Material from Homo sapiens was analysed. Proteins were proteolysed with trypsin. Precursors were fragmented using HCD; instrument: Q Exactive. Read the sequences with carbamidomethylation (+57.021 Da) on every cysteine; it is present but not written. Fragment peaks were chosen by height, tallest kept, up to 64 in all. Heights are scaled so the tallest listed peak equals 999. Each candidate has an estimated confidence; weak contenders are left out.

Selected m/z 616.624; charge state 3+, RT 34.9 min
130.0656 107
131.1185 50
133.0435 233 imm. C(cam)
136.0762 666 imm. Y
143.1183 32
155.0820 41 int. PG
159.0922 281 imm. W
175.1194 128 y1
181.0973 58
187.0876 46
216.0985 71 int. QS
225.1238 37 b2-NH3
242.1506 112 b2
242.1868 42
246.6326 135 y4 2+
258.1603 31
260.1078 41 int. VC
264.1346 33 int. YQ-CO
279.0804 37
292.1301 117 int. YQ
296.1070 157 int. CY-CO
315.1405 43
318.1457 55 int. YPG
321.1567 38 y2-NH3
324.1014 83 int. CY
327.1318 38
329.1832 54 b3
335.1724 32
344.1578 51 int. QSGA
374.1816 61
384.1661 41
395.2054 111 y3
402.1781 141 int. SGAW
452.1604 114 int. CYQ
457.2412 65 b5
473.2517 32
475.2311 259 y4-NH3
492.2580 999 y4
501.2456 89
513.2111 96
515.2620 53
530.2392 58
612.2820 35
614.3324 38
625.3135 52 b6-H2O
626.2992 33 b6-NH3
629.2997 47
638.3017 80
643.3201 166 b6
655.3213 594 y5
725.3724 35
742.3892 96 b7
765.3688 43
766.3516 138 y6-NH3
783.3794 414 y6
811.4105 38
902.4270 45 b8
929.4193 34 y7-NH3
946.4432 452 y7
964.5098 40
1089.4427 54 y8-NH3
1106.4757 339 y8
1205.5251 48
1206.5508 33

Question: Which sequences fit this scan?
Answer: IQSGAWVCYQYPGYR
Confidence: 0.99